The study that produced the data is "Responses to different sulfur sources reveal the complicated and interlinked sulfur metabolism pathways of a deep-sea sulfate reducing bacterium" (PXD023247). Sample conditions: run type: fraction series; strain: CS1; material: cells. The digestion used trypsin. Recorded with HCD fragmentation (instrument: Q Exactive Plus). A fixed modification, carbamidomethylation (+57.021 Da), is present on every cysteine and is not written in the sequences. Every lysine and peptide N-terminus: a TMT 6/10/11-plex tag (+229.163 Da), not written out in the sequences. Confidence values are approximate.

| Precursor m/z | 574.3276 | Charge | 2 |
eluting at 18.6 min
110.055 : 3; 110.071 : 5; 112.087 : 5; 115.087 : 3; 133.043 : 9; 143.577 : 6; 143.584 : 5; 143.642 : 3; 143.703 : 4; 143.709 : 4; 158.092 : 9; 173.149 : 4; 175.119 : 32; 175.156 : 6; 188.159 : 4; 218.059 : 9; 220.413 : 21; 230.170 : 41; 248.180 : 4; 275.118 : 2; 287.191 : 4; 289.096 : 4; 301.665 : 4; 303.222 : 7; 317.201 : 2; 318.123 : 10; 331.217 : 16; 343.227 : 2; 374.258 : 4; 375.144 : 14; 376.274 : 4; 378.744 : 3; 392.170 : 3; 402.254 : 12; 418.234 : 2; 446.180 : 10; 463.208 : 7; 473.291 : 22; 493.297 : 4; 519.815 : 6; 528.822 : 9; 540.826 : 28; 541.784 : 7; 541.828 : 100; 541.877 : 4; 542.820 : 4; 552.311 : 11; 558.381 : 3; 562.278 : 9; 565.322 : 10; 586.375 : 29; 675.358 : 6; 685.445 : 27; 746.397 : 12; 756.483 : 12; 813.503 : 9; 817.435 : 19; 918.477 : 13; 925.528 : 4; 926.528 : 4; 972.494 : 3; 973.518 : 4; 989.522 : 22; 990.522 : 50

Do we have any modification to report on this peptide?
No, nothing to report.

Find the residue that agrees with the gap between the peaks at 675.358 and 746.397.
The separation is 71.039, consistent with alanine (A) at residue mass 71.037.

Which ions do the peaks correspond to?
175.119 = y1 +R, 392.170 = y3 +GC, 463.208 = y4 +A, 562.278 = y5 +V, 675.358 = y6 +I, 746.397 = y7 +A, 817.435 = y8 +A, 331.217 = b1 +T, 402.254 = b2 +A, 473.291 = b3 +A, 586.375 = b4 +I, 685.445 = b5 +V, 756.483 = b6 +A, 813.503 = b7 +G, 158.092 = y1-NH3, 318.123 = y2-NH3, 375.144 = y3-NH3, 446.180 = y4-NH3, 303.222 = a1, 374.258 = a2, 558.381 = a4, 565.322 = precursor-H2O++, 289.096 = internal AGC, 112.087 = imm(R-NH3), 133.043 = imm(C(cam)), 230.170 = whole tag

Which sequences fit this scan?
1) TAAIVAGCR | 99%

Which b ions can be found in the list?
b1, b2, b3, b4, b5, b6 and b7.

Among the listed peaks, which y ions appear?
y1, y3, y4, y5, y6, y7 and y8.

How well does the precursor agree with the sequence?
Compared with the calculated m/z (574.3264), the error amounts to +2.1 ppm.

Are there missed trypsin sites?
Zero missed sites.